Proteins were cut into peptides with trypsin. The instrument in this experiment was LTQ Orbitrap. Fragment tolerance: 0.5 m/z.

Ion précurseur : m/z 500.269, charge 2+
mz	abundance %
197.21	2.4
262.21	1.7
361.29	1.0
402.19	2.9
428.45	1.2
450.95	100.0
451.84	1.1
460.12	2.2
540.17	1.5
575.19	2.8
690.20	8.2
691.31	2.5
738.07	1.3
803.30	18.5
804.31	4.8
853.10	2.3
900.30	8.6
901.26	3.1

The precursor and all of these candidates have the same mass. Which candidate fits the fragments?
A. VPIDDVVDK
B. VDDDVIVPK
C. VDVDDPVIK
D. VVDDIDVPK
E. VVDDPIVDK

A. Match counts for b and y ions: 13 for A, 3 for B, 3 for C, 3 for D and 6 for E.

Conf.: secure, 99%
Peaks accounted for: b2 at 197.21 | y7++ at 402.19 | y8++ at 450.95 | y4 at 460.12 | b5 at 540.17 | y5 at 575.19 | y6 at 690.20 | y6 13C at 691.31 | y7 at 803.30 | y7 13C at 804.31 | b8 at 853.10 | y8 at 900.30 | y8 13C at 901.26